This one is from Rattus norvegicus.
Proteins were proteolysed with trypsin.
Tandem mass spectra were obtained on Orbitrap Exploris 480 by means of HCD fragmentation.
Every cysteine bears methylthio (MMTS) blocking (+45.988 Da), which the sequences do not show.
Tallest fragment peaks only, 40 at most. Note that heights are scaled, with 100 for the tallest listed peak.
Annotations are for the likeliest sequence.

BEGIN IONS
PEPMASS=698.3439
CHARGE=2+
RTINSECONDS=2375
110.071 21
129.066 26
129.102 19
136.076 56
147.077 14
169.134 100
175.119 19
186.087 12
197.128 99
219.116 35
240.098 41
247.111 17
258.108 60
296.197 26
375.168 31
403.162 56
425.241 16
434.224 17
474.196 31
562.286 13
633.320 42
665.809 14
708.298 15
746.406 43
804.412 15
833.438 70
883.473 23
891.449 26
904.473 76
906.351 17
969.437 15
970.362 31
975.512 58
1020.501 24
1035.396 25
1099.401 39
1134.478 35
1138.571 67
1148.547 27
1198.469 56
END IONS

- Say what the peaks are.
  434.22 (y4) | 562.29 (y5 +Q) | 633.32 (y6 +A) | 746.41 (y7 +L) | 833.44 (y8 +S) | 904.47 (y9 +A) | 975.51 (y10 +A) | 1138.57 (y11 +Y) | 258.11 (b2 +EQ) | 129.10 (y1-H2O) | 240.10 (b2-H2O) | 403.16 (b3-H2O) | 474.20 (b4-H2O) | 136.08 (immonium Y)

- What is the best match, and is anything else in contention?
  EQYAASLAQSEAK
ID confidence: 0.99

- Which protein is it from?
  Microtubule-actin cross-linking factor 1 (Macf1, D3ZHV2), residues 1794 to 1806.

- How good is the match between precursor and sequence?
  Error in ppm: +3.9 (calculated m/z 698.3412).

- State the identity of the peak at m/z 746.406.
  mz=746.406; ion=y7; description=the last 7 residues (LAQSEAK), charge 1+